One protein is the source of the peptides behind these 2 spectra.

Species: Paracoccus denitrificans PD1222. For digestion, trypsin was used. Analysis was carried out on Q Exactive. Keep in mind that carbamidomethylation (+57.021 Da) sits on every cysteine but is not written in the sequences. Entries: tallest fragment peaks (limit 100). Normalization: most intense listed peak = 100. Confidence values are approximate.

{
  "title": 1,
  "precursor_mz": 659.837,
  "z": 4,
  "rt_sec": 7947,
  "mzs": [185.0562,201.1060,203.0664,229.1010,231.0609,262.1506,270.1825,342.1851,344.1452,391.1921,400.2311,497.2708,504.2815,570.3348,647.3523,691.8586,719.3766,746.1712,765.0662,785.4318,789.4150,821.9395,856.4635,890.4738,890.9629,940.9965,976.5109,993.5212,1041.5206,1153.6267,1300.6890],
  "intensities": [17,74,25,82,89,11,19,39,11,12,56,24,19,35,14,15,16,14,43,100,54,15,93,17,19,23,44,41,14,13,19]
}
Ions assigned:
- int(PM-CO), 201.11
- a2, 203.07
- int(PM), 229.10
- b2, 231.06
- int(IPM), 342.19
- b3, 344.15
- y3, 400.23
- y9++, 497.27
- y5, 570.33
- y12++, 691.86
- y20+++, 765.07
- y7, 785.43
- y14++, 821.94
- y8, 856.46
- y15++, 890.47
- y16++, 941.00
- y17++, 976.51
- y9, 993.52
Proposed peptide: DDIPMLATHFIELFHASQGLPQR
Confidence: 99%

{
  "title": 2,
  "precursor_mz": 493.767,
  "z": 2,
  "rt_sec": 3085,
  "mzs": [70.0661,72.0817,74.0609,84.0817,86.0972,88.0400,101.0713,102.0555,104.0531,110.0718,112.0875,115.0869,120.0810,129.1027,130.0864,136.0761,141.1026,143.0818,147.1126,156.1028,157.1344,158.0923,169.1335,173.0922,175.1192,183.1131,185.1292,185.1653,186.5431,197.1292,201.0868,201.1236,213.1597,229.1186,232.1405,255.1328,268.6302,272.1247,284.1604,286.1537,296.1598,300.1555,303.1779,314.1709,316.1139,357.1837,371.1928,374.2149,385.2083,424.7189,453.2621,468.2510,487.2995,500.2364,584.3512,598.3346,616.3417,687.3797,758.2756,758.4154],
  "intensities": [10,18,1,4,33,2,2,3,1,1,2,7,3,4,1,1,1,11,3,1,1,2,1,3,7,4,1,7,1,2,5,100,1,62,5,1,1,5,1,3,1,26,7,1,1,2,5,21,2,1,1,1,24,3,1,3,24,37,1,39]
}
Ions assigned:
- L/I immonium, 86.10
- a1, 88.04
- E immonium, 102.06
- R-NH3 immonium, 112.09
- int(AA-CO), 115.09
- int(AA), 143.08
- int(LA-CO), 157.13
- y1-NH3, 158.09
- int(AE-CO), 173.09
- y1, 175.12
- int(LA), 185.13
- int(AE), 201.09
- a2, 201.12
- b2, 229.12
- y2, 232.14
- int(AAE), 272.12
- y3-NH3, 286.15
- int(AEI-H2O), 296.16
- b3, 300.16
- y3, 303.18
- int(AEI), 314.17
- b4, 371.19
- y4, 374.21
- int(LAAE), 385.21
- y5, 487.30
- b5, 500.24
- y6-H2O, 598.33
- y6, 616.34
- y7, 687.38
- y8, 758.42
Proposed peptide: DLAAEIAAGR
Confidence: 99%

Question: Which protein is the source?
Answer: Nif-specific regulatory protein (Pden_4127, A1B9J7).

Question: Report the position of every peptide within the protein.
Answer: DLAAEIAAGR (280-289), DDIPMLATHFIELFHASQGLPQR (313-335).

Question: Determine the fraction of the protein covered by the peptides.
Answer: They cover 7% of the protein, 33 of its 462 residues.